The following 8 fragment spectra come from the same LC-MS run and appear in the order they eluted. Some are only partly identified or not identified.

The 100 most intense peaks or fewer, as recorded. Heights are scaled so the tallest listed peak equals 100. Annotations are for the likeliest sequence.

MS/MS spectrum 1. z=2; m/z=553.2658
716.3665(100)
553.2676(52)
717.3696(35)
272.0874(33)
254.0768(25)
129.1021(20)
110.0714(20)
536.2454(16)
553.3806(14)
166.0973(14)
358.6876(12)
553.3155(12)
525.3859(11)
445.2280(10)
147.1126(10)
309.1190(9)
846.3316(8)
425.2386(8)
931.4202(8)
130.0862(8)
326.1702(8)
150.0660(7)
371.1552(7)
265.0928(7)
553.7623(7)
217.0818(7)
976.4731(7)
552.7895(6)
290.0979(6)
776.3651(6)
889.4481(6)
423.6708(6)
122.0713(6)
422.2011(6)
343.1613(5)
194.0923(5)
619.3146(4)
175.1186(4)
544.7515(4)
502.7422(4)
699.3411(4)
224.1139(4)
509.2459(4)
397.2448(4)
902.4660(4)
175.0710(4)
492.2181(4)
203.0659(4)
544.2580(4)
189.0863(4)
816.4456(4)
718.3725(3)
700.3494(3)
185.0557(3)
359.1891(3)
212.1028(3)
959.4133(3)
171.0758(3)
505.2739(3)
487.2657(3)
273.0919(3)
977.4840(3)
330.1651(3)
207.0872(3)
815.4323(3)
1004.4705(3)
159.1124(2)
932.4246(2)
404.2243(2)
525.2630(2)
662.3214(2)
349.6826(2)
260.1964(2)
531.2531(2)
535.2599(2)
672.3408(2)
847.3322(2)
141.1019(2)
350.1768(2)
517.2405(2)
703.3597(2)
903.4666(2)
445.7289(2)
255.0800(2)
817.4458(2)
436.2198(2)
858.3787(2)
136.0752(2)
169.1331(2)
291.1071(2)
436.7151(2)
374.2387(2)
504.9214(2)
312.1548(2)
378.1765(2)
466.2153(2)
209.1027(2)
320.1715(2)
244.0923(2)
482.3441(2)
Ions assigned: y1 +K 147.1126; y2 +L 260.1964; y3 +N 374.2387; y4 +E[+21.9819] 525.2630; y5 +H 662.3214; y6 +N 776.3651; y7 +L 889.4481; y7^2+ 445.2280; y8 +D 1004.4705; y8^2+ 502.7422; b2 +TD 217.0818; b3 +L 330.1651; b7 846.3316; b7^2+ 423.6708; b8 +L 959.4133; y1-H2O 129.1021; y1-NH3 130.0862; y7-H2O^2+ 436.2198; y7-NH3^2+ 436.7151; b3-H2O 312.1548; a2 189.0863; a8 931.4202; precursor-H2O^2+ 544.2580; precursor-NH3^2+ 544.7515; precursor^2+ 553.2676; internal DLN 343.1613; immonium H 110.0714; y7^2+ iso1 445.7289; b7 iso1 847.3322; a8 iso1 932.4246
Interpretation: TDLNHENLK + a sodium ion in place of a proton (+21.982 Da) (site open) (confidence 90%)
Protein match: Creatine kinase M-type (CKM, P06732)

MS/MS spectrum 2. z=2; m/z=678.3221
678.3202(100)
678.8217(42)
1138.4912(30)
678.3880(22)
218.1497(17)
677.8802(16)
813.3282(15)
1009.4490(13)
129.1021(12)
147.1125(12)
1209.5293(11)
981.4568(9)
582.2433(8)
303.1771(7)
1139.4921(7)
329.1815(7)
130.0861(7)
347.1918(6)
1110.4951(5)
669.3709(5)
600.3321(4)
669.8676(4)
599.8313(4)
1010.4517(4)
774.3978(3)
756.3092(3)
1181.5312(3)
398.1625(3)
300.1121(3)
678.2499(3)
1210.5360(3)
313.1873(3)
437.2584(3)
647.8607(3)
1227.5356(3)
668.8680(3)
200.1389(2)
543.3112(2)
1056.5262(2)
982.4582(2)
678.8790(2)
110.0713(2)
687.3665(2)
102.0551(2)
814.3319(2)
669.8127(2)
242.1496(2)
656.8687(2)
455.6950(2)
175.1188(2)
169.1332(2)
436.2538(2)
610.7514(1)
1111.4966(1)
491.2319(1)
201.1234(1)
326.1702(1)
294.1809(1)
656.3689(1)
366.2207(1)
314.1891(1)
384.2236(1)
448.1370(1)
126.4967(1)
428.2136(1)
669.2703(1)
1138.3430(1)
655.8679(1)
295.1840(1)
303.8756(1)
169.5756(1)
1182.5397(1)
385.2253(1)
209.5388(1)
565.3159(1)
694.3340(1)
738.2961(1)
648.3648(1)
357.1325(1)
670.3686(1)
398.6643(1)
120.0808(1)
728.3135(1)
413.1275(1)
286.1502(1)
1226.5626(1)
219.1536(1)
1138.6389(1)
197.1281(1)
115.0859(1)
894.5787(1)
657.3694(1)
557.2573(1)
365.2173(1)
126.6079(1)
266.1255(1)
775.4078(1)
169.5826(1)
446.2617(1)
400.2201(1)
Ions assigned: y1 +K 147.1125; y2 +A 218.1497; y3 +E 347.1918; y4 +V 446.2617; y5 +P 543.3112; y6 +G 600.3321; y7 +S 687.3665; y8 +S 774.3978; y11 +GPQ 1056.5262; b2 +C[+39.9949]R 300.1121; b3 +G 357.1325; b5 +PQ 582.2433; b6 +S 669.2703; b7 +S 756.3092; b8 +G 813.3282; b9^2+ +P 455.6950; b10 +V 1009.4490; b11 +E 1138.4912; b12 +A 1209.5293; y1-H2O 129.1021; y1-NH3 130.0861; y2-H2O 200.1389; y2-NH3 201.1234; y3-H2O 329.1815; b7-H2O 738.2961; b8-H2O^2+ 398.1625; a7 728.3135; a10 981.4568; a11 1110.4951; a12 1181.5312; precursor-NH3^2+ 669.8127; precursor^2+ 678.3202; internal PV-CO 169.1332; internal PV 197.1281; internal PVE 326.1702; immonium E 102.0551; y2 iso1 219.1536; b8-H2O^2+ iso1 398.6643; precursor^2+ iso1 678.8217; y8 iso1 775.4078; b8 iso1 814.3319; a10 iso1 982.4582; b10 iso1 1010.4517; a11 iso1 1111.4966; b11 iso1 1139.4921; a12 iso1 1182.5397; b12 iso1 1210.5360
Interpretation: C[+39.9949]RGPQSSGPVEAK (confidence 75%)

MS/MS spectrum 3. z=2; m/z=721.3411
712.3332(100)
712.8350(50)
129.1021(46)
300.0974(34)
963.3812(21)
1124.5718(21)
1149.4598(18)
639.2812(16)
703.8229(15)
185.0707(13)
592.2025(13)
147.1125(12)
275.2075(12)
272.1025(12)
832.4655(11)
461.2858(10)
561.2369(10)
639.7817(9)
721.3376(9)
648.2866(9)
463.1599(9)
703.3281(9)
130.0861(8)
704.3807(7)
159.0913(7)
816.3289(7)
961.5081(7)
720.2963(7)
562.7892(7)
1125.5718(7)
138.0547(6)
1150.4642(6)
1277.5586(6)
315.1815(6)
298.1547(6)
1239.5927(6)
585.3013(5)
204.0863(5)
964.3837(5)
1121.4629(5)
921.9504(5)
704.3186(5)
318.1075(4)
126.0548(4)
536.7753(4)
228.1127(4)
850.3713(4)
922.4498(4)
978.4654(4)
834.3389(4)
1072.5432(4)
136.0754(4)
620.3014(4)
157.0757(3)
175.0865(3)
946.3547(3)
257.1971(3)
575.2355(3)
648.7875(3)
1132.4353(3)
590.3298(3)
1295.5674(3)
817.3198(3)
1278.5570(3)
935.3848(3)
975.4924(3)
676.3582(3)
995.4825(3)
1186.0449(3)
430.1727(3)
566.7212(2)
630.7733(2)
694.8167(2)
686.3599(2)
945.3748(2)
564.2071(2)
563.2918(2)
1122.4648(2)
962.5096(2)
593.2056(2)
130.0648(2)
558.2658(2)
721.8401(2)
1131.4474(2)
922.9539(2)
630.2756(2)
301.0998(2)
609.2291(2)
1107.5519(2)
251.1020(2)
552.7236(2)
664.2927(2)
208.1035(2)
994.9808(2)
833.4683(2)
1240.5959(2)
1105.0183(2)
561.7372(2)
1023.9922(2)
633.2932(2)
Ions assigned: y1 +K 147.1125; y2 +K 275.2075; y3 +W 461.2858; y4 +E 590.3298; y6 +KN 832.4655; y7 +E 961.5081; y8 +Y 1124.5718; y8^2+ 562.7892; y9 +D 1239.5927; y9^2+ 620.3014; b2 +W[+15.9949]D 318.1075; b9 1295.5674; b9^2+ 648.2866; y1-H2O 129.1021; y1-NH3 130.0861; y2-H2O 257.1971; y5-H2O 686.3599; y8-NH3 1107.5519; b2-H2O 300.0974; b3-H2O 463.1599; b4-H2O 592.2025; b6-H2O 834.3389; b7-H2O 963.3812; b8-H2O 1149.4598; b8-H2O^2+ 575.2355; b9-H2O 1277.5586; b9-H2O^2+ 639.2812; a1 175.0865; precursor-H2O^2+ 712.3332; precursor^2+ 721.3376; internal WK 315.1815; internal NEW 430.1727; internal KNEW 558.2658; immonium Y 136.0754; immonium W 159.0913; b2-H2O iso1 301.0998; y8^2+ iso1 563.2918; b4-H2O iso1 593.2056; b9-H2O^2+ iso1 639.7817; b9^2+ iso1 648.7875; precursor-H2O^2+ iso1 712.8350; precursor^2+ iso1 721.8401; y6 iso1 833.4683; y7 iso1 962.5096; b7-H2O iso1 964.3837; y8 iso1 1125.5718; b8-H2O iso1 1150.4642; y9 iso1 1240.5959; b9-H2O iso1 1278.5570
Interpretation: W[+15.9949]DYEKNEWKK (confidence 90%)
Protein match: Cytochrome c oxidase subunit 4 isoform 1, mitochondrial (COX4I1, P13073); Residues whose order the peaks leave open: K5-N6

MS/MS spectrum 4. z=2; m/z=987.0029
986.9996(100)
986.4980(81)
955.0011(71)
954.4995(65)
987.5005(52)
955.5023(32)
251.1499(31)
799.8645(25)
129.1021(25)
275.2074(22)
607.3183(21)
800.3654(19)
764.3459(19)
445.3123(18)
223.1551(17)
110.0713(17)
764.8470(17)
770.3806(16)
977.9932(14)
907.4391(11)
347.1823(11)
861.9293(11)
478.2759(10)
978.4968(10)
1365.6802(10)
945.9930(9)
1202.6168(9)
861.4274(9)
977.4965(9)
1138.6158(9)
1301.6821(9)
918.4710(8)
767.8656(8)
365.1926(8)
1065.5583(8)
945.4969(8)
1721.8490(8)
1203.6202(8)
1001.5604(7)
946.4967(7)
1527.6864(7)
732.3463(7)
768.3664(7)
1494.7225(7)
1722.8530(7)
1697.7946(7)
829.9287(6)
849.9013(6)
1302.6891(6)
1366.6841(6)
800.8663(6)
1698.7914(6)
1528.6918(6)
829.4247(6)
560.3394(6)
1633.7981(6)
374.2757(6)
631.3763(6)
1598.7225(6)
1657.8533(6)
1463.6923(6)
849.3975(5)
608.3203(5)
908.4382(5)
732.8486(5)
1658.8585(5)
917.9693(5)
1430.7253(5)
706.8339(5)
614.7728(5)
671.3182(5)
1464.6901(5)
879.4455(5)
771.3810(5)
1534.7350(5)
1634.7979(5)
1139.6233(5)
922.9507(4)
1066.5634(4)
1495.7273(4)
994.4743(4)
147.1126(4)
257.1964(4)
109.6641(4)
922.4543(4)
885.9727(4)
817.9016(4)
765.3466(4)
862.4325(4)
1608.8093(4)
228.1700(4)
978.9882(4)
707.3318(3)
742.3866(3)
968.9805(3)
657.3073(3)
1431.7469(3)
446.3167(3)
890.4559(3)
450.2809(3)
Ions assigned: y1 +K 147.1126; y2 +K 275.2074; y3 +V 374.2757; y4 +A 445.3123; y5 +D 560.3394; y6 +A 631.3763; y10 1065.5583; y11 +H 1202.6168; y12 +Y 1365.6802; y13 +E 1494.7225; y15 +NL 1721.8490; y15^2+ 861.4274; y16^2+ +L 917.9693; b2 +HL 251.1499; b3 +N 365.1926; b4 +L 478.2759; b5 +E 607.3183; b6 +Y 770.3806; b7 +H 907.4391; b8 +S 994.4743; b10^2+ +SM[+15.9949] 614.7728; b11^2+ +I 671.3182; b12^2+ +A 706.8339; b13 +D 1527.6864; b13^2+ 764.3459; b14 +A 1598.7225; b14^2+ 799.8645; b15 +V 1697.7946; b15^2+ 849.3975; y1-H2O 129.1021; y2-H2O 257.1964; y10-CH4SO 1001.5604; y11-CH4SO 1138.6158; y12-CH4SO 1301.6821; y13-CH4SO 1430.7253; y15-CH4SO 1657.8533; y15-CH4SO^2+ 829.4247; y16-CH4SO^2+ 885.9727; b3-H2O 347.1823; b13-CH4SO 1463.6923; b14-CH4SO 1534.7350; b15-CH4SO 1633.7981; a2 223.1551; a4 450.2809; a6 742.3866; a7 879.4455; precursor-CH4SO^2+ 954.4995; precursor-H2O^2+ 977.4965; precursor-NH3^2+ 977.9932; precursor^2+ 986.4980; internal VK 228.1700; immonium H 110.0713; y4 iso1 446.3167; b5 iso1 608.3203; b12^2+ iso1 707.3318; b13^2+ iso1 764.8470; b13^2+ iso2 765.3466; b6 iso1 771.3810; b14^2+ iso1 800.3654; b14^2+ iso2 800.8663; y15-CH4SO^2+ iso1 829.9287; b15^2+ iso1 849.9013; y15^2+ iso1 861.9293; y15^2+ iso2 862.4325; b7 iso1 908.4382; y16^2+ iso1 918.4710; precursor-CH4SO^2+ iso1 955.0011; precursor-CH4SO^2+ iso2 955.5023; precursor-NH3^2+ iso1 978.4968; precursor^2+ iso1 986.9996; precursor^2+ iso2 987.5005; y10 iso1 1066.5634; y11-CH4SO iso1 1139.6233; y11 iso1 1203.6202; y12-CH4SO iso1 1302.6891; y12 iso1 1366.6841; b13-CH4SO iso1 1464.6901; y13 iso1 1495.7273; b13 iso1 1528.6918; b15-CH4SO iso1 1634.7979; y15-CH4SO iso1 1658.8585; b15 iso1 1698.7914; y15 iso1 1722.8530
Interpretation: HLNLEYHSSM[+15.9949]IADAVKK with an M+1 precursor (confidence 99%)
Protein match: Isocitrate dehydrogenase [NAD] subunit beta, mitochondrial (IDH3B, O43837); Residues whose order the peaks leave open: S9-M10

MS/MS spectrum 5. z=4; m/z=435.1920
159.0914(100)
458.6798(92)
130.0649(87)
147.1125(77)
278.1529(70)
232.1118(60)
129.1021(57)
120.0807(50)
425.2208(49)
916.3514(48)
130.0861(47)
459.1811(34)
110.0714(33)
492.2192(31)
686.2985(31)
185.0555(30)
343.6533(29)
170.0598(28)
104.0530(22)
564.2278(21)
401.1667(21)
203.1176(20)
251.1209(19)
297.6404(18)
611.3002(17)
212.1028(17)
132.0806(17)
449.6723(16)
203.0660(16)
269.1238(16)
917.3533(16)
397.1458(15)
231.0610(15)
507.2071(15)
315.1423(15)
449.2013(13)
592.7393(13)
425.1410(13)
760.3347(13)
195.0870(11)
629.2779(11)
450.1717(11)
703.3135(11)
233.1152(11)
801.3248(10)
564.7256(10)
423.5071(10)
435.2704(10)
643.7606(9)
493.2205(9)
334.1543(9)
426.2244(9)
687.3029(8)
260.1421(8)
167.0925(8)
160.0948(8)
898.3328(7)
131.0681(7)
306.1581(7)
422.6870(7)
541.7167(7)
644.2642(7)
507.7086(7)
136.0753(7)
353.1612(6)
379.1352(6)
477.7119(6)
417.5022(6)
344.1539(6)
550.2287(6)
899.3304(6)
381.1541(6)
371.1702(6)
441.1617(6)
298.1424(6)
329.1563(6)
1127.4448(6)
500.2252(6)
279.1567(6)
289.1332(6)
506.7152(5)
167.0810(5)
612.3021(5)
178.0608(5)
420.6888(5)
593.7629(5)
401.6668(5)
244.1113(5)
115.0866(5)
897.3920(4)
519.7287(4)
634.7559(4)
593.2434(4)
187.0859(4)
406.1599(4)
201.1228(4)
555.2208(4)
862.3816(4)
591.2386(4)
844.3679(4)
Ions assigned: y1 +K 147.1125; y2 +M 278.1529; y3 +F 425.2208; y4 +W 611.3002; b2 +N[+0.9840]D 231.0610; b4 +GH 425.1410; b7 +YRG 801.3248; b7^2+ 401.1667; b8 +D 916.3514; b8^2+ 458.6798; b9^2+ +P 507.2071; b10 +N 1127.4448; b10^2+ 564.2278; y1-H2O 129.1021; y1-NH3 130.0861; y2-H2O 260.1421; y4-NH3^2+ 297.6404; b8-H2O^2+ 449.6723; b10-H2O^2+ 555.2208; a2 203.0660; a4 397.1458; internal GH-CO 167.0925; internal GH 195.0870; internal PN 212.1028; internal WF-CO 306.1581; internal RGD 329.1563; internal WF 334.1543; internal YRGD 492.2192; immonium M 104.0530; immonium H 110.0714; immonium F 120.0807; immonium Y 136.0753; immonium W 159.0914; immonium W iso1 160.0948; y2 iso1 279.1567; y4-NH3^2+ iso1 298.1424; b7^2+ iso1 401.6668; y3 iso1 426.2244; b8-H2O^2+ iso1 450.1717; b8^2+ iso1 459.1811; internal YRGD iso1 493.2205; b9^2+ iso1 507.7086; b10^2+ iso1 564.7256; y4 iso1 612.3021; b8 iso1 917.3533
Interpretation: N[+0.9840]DGHYRGDPNWFMK (confidence 98%)
Protein match: Transgelin (TAGLN, Q01995); Residues whose order the peaks leave open: N1-D2, G3-H4, Y5-G7

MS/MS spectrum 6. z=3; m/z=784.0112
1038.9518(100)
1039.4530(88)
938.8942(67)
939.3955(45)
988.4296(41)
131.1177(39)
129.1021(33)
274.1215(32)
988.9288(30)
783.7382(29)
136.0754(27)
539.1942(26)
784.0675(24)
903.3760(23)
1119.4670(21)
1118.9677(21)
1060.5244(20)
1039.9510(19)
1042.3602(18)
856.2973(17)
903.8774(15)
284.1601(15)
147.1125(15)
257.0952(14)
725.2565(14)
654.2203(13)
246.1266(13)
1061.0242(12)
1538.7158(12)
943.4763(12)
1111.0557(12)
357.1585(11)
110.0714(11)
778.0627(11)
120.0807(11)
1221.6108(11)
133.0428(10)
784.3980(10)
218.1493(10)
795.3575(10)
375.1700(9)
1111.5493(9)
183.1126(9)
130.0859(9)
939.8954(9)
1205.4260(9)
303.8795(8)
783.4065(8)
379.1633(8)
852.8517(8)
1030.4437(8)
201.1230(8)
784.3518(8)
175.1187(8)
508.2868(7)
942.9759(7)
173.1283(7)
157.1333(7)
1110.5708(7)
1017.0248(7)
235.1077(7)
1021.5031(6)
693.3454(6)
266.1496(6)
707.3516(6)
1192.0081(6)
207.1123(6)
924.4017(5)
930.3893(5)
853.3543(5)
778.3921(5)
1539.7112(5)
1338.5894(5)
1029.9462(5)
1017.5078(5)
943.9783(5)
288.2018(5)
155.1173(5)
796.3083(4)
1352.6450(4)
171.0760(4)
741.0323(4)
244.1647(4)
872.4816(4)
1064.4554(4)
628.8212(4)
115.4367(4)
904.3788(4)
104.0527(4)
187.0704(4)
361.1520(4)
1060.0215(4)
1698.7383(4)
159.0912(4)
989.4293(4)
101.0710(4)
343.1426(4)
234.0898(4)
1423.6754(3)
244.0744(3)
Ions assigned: no assignments
Interpretation: no confident match

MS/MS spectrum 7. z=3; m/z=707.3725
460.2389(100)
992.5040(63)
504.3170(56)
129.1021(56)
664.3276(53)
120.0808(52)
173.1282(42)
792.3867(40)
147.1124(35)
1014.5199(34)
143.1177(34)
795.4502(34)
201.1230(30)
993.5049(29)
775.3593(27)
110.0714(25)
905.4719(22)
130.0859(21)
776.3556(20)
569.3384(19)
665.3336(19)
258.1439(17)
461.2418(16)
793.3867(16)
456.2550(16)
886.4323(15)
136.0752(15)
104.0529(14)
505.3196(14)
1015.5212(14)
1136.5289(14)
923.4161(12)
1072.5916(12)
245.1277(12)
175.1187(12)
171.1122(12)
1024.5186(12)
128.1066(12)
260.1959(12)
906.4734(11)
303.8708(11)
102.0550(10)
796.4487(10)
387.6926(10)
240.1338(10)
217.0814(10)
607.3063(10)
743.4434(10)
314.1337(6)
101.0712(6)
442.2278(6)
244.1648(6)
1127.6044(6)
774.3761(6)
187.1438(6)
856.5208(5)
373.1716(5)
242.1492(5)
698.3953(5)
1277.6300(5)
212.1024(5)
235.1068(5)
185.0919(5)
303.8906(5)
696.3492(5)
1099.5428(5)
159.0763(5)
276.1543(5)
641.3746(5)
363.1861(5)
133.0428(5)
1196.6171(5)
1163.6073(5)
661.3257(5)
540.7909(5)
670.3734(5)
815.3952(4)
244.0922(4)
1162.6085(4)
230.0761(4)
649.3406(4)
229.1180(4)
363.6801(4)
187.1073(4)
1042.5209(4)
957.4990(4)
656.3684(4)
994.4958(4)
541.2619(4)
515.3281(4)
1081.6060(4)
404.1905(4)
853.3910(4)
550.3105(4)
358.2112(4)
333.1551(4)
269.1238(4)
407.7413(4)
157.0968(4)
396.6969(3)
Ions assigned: y1 +K 147.1124; y2 +E 276.1543; y3 +S 363.1861; y4 +P 460.2389; y5 +F 607.3063; y6 +G 664.3276; y7 +Q 792.3867; y7^2+ 396.6969; y8 +L 905.4719; y9 +S 992.5040; y11 +GI 1162.6085; y12 +D 1277.6300; b5 456.2550; b6 +I 569.3384; b7 +S 656.3684; b10 +SVD 957.4990; b11 +G 1014.5199; b12 +I 1127.6044; y1-H2O 129.1021; y1-NH3 130.0859; y2-H2O 258.1439; y4-H2O 442.2278; y7-H2O 774.3761; y7-NH3 775.3593; y7-H2O^2+ 387.6926; b13-H2O 1196.6171; internal GI-CO 143.1177; internal GV 157.0968; internal GI 171.1122; internal IS-CO 173.1282; internal PS 185.0919; internal SV 187.1073; internal IS 201.1230; internal SE 217.0814; internal LQ 242.1492; internal FP 245.1277; internal PSE 314.1337; internal QGF 333.1551; internal DGIS 373.1716; immonium Q 101.0712; immonium E 102.0550; immonium F 120.0808; y4 iso1 461.2418; y6 iso1 665.3336; y7-NH3 iso1 776.3556; y7 iso1 793.3867; y8 iso1 906.4734; y9 iso1 993.5049; b11 iso1 1015.5212; y11 iso1 1163.6073
Interpretation: GNKGVISSVDGISLQGFPSEK with an M+1 precursor (confidence 99%)
Protein match: Zinc finger FYVE domain-containing protein 16 (ZFYVE16, Q7Z3T8); Residues whose order the peaks leave open: G1-V5, S8-V9

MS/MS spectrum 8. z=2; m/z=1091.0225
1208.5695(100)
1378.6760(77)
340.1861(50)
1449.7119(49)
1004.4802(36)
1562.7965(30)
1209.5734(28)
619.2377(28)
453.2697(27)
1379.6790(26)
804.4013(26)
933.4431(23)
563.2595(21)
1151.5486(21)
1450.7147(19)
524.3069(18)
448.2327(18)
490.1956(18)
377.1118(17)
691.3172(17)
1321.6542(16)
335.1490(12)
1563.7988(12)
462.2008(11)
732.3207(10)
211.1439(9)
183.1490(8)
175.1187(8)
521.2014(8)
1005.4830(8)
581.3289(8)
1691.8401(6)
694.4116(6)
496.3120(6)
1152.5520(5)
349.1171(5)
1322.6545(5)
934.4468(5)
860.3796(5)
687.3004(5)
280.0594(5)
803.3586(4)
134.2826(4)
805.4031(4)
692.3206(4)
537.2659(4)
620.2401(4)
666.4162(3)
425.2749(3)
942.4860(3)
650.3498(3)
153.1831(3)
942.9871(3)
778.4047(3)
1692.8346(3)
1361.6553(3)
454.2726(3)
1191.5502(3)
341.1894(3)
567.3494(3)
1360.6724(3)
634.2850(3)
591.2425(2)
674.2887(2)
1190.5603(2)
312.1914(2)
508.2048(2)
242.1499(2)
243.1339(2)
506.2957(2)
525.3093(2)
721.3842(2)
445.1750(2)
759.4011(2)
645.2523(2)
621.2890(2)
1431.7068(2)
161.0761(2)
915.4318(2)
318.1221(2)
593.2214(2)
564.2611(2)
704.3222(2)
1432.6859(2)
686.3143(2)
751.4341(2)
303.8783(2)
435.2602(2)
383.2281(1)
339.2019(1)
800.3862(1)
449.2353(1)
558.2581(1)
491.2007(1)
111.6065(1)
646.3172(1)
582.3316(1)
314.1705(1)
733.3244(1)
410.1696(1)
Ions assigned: y1 +R 175.1187; y2 +C[+57.0215] 335.1490; y3 +L 448.2327; y4 +D 563.2595; y5 +Q 691.3172; y6 +L 804.4013; y7 +E 933.4431; y8 +A 1004.4802; y9 +F 1151.5486; y10 +G 1208.5695; y11 +L 1321.6542; y12 +G 1378.6760; y13 +A 1449.7119; y14 +L 1562.7965; y15 +E 1691.8401; b2 +C[+47.9847]Q 280.0594; b3 +P 377.1118; b4 +L 490.1956; b5 +E 619.2377; b6 +L 732.3207; b7 +A 803.3586; b8 +G 860.3796; y2-NH3 318.1221; y5-NH3 674.2887; y7-H2O 915.4318; y10-H2O 1190.5603; y10-NH3 1191.5502; y12-H2O 1360.6724; y12-NH3 1361.6553; y13-H2O 1431.7068; y13-NH3 1432.6859; y17-H2O^2+ 942.4860; a3 349.1171; a4 462.2008; a5 591.2425; a6 704.3222; internal PL-CO 183.1490; internal PL 211.1439; internal LQ 242.1499; internal LE 243.1339; internal ELA 314.1705; internal QPL 339.2019; internal PLE 340.1861; internal PLEL 453.2697; internal PLELA 524.3069; internal PLELAG 581.3289; internal PLE iso1 341.1894; y3 iso1 449.2353; internal PLEL iso1 454.2726; b4 iso1 491.2007; internal PLELA iso1 525.3093; y4 iso1 564.2611; internal PLELAG iso1 582.3316; b5 iso1 620.2401; y5 iso1 692.3206; b6 iso1 733.3244; y6 iso1 805.4031; y7 iso1 934.4468; y17-H2O^2+ iso1 942.9871; y8 iso1 1005.4830; y9 iso1 1152.5520; y10 iso1 1209.5734; y11 iso1 1322.6545; y12 iso1 1379.6790; y13 iso1 1450.7147; y14 iso1 1563.7988; y15 iso1 1692.8346
Interpretation: C[+47.9847]QPLELAGLGFAELQDLC[+57.0215]R (confidence 85%)
Protein match: Troponin I, cardiac muscle (TNNI3, P19429); Residues whose order the peaks leave open: C1-Q2

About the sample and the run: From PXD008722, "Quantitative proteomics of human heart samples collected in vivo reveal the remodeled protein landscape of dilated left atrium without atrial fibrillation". Organism(s): Homo sapiens. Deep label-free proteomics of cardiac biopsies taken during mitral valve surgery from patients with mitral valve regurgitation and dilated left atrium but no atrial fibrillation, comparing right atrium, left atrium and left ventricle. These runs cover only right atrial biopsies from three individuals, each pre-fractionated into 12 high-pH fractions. Recorded for this sample: material: right atrium biopsy; clinical group: mitral valve regurgitation; fraction: 11. Enzyme used for proteolysis: trypsin. MS instrument: Q Exactive | fragmentation: HCD.